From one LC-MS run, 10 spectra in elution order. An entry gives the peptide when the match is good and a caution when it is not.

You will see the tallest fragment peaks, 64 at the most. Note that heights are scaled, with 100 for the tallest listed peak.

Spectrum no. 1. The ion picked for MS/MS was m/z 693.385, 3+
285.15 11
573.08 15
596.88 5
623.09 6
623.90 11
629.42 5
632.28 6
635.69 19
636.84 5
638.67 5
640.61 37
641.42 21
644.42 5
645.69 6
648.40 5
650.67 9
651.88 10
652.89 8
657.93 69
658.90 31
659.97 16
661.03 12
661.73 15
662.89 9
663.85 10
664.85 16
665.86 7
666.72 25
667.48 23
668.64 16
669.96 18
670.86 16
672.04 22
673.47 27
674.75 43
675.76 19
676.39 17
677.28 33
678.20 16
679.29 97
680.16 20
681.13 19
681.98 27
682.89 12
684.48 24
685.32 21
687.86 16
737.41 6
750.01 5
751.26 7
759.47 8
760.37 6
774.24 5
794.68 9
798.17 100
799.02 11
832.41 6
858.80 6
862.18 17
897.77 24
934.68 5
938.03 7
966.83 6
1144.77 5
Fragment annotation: 798.17 (y15^2); 862.18 (y16^2); 897.77 (y17^2); 285.15 (b2); 934.68 (b8); 751.26 (b13^2); 794.68 (b14^2); 938.03 (b17^2); 966.83 (b18^2); 573.08 (y11^2 or b15^3)
What it could be:
  [+43.0058]-IQAKPKPKPNQNLSEASGK | moderate, 75%
  something unlisted | very low, 25%

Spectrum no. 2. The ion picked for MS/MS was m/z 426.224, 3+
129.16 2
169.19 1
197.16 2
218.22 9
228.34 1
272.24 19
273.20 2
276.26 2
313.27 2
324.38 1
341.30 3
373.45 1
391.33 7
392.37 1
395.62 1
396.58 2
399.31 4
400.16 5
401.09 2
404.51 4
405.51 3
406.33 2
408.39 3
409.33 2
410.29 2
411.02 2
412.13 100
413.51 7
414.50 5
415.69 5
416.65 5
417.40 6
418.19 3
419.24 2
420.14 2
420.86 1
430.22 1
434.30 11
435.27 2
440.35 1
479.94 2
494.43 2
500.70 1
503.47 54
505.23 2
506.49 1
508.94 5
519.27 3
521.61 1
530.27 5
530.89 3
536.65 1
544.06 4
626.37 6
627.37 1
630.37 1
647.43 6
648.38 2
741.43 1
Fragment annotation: 218.22 (y2); 519.27 (y5); 647.43 (y6); 479.94 (y9^2); 544.06 (y10^2); 434.30 (b3); 530.27 (b9^2); 435.27 (b3 iso1); 648.38 (y6 iso1)
What it could be:
  [+43.0058]-FKDPVKDGEAK | high, 85%
  something unlisted | very low, 15%
Formula: C56H89N15O19; Order not fixed by the main ion series: P4-V5, D7-E9, A10-K11

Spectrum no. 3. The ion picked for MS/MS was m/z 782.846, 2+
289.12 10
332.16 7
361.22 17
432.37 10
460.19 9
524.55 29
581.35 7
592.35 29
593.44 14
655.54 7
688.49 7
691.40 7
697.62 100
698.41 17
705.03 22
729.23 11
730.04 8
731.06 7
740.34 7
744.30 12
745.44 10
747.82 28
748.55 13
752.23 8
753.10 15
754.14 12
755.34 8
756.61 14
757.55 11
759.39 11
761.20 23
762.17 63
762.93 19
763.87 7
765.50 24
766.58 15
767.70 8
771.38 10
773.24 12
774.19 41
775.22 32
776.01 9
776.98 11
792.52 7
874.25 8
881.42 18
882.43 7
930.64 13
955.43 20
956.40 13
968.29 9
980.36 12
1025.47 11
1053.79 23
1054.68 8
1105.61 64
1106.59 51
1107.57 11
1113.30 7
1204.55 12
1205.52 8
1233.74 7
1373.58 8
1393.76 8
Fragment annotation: 361.22 (y3); 432.37 (y4); 592.35 (y5); 691.40 (y6); 792.52 (y7); 1105.61 (y10); 1233.74 (y11); 1393.76 (y12); 697.62 (y12^2); 332.16 (b2); 460.19 (b3); 773.24 (b6); 874.25 (b7); 1204.55 (b10); 688.49 (y12-H2O^2); 955.43 (b8-H2O); 1373.58 (b12-NH3); 774.19 (precursor-H2O^2); 593.44 (y5 iso1); 1106.59 (y10 iso1); 1205.52 (b10 iso1)
What it could be:
  [+43.0058]-QC[+57.0215]QPTDTVC[+57.0215]ASVR | high, 90%
Formula: C60H101N21O24S2; Order not fixed by the main ion series: P4-D6, S11-R13

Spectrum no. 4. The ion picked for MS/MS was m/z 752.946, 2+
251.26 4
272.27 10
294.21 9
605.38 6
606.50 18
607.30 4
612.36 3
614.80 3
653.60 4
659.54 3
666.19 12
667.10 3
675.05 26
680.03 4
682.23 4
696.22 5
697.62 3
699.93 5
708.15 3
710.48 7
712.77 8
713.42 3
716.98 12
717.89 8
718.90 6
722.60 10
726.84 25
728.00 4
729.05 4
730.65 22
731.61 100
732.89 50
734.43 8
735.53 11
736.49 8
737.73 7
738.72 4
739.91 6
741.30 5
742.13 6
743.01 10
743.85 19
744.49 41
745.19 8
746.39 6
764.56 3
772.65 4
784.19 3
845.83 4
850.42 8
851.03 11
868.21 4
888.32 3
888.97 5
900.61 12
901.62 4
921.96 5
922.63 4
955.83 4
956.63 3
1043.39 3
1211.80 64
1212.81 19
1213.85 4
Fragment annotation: 659.54 (y6); 772.65 (y7); 900.61 (y8); 1211.80 (y11); 606.50 (y11^2); 675.05 (y12^2); 294.21 (b2); 605.38 (b5); 666.19 (y12-H2O^2); 743.85 (precursor-H2O^2); 901.62 (y8 iso1); 1212.81 (y11 iso1)
What it could be:
  [+43.0058]-IHPVDKLTIQGLK | high, 85%
  something unlisted | very low, 15%
Formula: C68H117N19O19; Order not fixed by the main ion series: P3-D5, T8-K13

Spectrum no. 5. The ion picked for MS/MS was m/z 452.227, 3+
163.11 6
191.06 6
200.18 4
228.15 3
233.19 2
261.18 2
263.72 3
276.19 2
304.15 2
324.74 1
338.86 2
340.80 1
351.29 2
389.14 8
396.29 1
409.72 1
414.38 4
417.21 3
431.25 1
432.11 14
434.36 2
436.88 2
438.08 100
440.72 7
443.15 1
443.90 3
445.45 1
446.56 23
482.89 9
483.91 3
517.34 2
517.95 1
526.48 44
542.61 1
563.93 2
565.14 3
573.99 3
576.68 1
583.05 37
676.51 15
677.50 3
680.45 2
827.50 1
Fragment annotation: 389.14 (y3); 263.72 (y4^2); 414.38 (y6^2); 482.89 (y7^2); 583.05 (y9^2); 191.06 (b1); 304.15 (b2); 517.34 (y8-H2O^2); 163.11 (a1); 526.48 (y8^2 or y4); 446.56 (precursor-H2O^3)
What it could be:
  [+43.0058]-FLSHWDHITR | high, 85%
  something unlisted | very low, 15%
Formula: C62H87N19O16; Order not fixed by the main ion series: W5-D6, I8-R10

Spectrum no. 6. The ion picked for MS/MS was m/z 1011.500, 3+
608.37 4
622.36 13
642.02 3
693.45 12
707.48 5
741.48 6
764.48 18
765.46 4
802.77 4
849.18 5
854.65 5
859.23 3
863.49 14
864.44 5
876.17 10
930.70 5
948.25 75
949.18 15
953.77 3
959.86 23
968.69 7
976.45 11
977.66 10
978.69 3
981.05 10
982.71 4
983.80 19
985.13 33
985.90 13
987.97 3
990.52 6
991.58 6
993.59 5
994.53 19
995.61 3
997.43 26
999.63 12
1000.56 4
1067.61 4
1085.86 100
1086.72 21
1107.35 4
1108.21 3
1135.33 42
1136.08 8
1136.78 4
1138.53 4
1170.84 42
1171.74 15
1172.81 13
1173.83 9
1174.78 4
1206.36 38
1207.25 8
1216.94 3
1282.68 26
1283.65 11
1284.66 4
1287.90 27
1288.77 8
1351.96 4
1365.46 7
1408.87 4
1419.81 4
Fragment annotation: 999.63 (y9); 1282.68 (y12); 642.02 (y12^2); 1419.81 (y13); 948.25 (y18^2); 983.80 (y19^2); 1085.86 (y21^2); 1135.33 (y22^2); 1170.84 (y23^2); 1206.36 (y24^2); 1287.90 (y25^2); 1351.96 (y26^2); 959.86 (y28^3); 622.36 (b5); 693.45 (b6); 764.48 (b7); 863.49 (b8); 1067.61 (b10); 1138.53 (b11); 876.17 (b17^2); 1365.46 (b27^2); 993.59 (b9-NH3); 765.46 (b7 iso1); 864.44 (b8 iso1); 1000.56 (y9 iso1); 1283.65 (y12 iso1)
What it could be:
  [+43.0058]-LSSQYAAVFGAPGHALHPGEPALGEVEER | low, 40%
  something unlisted | low, 60%

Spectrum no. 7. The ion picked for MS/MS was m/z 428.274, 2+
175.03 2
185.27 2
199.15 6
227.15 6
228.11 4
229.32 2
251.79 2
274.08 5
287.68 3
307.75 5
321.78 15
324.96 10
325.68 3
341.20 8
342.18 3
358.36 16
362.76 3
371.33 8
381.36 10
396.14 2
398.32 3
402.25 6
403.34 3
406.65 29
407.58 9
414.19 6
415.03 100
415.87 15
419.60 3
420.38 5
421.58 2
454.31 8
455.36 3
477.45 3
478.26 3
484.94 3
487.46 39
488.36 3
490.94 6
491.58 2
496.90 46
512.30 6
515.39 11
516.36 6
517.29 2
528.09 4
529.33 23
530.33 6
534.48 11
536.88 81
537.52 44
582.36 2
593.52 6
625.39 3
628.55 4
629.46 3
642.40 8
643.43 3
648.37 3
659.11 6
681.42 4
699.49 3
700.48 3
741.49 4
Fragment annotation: 175.03 (y1); 274.08 (y2); 402.25 (y3); 515.39 (y4); 628.55 (y5); 699.49 (y6); 341.20 (b3); 454.31 (b4); 582.36 (b5)
What it could be:
  [+43.0058]-LALLQVR | low, 40%
  something unlisted | low, 60%

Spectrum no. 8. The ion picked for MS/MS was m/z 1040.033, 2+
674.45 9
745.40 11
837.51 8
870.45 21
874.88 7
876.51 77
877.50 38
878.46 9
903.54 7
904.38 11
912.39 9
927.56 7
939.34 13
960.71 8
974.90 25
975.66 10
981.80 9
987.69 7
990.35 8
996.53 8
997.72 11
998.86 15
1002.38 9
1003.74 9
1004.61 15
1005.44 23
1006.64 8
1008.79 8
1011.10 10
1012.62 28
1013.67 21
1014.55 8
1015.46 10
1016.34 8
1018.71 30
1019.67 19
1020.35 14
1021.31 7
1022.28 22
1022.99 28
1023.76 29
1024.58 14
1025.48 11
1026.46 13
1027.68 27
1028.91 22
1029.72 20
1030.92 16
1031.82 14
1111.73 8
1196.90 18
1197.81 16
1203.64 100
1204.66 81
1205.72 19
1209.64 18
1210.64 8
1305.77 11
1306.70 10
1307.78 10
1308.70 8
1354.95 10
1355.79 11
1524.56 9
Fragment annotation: 876.51 (y8); 1209.64 (y11); 990.35 (y18^2); 870.45 (b8); 927.56 (b9); 1203.64 (b11); 877.50 (y8 iso1); 1204.66 (b11 iso1); 1210.64 (y11 iso1)
What it could be:
  [+43.0058]-GRLDSGQLGLYPANYVEAI | very low, 35%
  something unlisted | moderate, 65%

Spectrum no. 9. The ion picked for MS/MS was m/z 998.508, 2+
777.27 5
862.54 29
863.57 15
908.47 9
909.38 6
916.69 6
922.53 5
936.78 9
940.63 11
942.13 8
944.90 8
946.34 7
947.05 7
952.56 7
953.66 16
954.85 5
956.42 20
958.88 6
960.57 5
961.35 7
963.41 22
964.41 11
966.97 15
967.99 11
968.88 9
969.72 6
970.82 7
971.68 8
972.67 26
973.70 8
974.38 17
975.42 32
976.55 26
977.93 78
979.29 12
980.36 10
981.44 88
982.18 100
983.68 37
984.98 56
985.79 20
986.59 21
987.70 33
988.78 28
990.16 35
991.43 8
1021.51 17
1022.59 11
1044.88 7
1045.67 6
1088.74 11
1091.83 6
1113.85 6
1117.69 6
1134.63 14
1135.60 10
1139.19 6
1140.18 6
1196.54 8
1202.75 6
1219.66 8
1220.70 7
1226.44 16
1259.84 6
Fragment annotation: 862.54 (y8); 975.42 (y9); 1088.74 (y10); 1219.66 (y11); 777.27 (b6); 908.47 (b7); 1021.51 (b8); 1134.63 (b9); 1202.75 (y11-NH3); 1117.69 (b9-NH3); 863.57 (y8 iso1); 909.38 (b7 iso1); 1022.59 (b8 iso1); 1135.60 (b9 iso1); 1220.70 (y11 iso1)
What it could be:
  [+57.0215]-LAMQEFMILPVGAESFR | very low, 30%
  something unlisted | moderate, 70%

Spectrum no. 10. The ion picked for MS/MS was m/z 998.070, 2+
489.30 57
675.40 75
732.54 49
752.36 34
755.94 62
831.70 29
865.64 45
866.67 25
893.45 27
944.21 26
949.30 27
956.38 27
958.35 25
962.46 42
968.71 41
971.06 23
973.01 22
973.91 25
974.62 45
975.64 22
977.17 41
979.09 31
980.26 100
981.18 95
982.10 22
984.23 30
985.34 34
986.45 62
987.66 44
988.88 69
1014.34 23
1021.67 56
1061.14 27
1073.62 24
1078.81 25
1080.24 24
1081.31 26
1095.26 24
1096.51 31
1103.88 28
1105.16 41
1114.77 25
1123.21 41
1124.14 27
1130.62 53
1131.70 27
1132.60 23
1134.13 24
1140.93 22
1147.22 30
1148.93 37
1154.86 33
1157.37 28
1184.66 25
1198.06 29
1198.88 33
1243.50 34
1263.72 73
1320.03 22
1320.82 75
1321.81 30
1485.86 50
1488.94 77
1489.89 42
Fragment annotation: 489.30 (y3); 675.40 (y5); 732.54 (y6); 974.62 (y8); 1073.62 (y9); 1130.62 (y10); 752.36 (b8); 865.64 (b9); 1021.67 (b11); 1263.72 (b13); 1320.82 (b14); 1488.94 (b16-H2O); 988.88 (precursor-H2O^2); 866.67 (b9 iso1); 975.64 (y8 iso1); 1131.70 (y10 iso1); 1321.81 (b14 iso1); 1489.89 (b16-H2O iso1)
What it could be:
  [+43.0058]-LVVIGAGVIGVELGSVWQR | low, 40%
  something unlisted | low, 60%

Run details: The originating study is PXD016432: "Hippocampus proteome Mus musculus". This sample is of Mus musculus origin. The study tested whether faecal microbiota transplant from aged donor mice into antibiotic-treated young adult recipients alters the hippocampus, comparing recipients of aged-donor and age-matched adult-donor microbiota. Label-free quantitative proteomics was applied to recipient hippocampus tissue. The digestion used trypsin. MS instrument: Orbitrap Fusion ETD | fragmentation: CID. Fragments were measured at unit resolution, so match them within 0.5 m/z.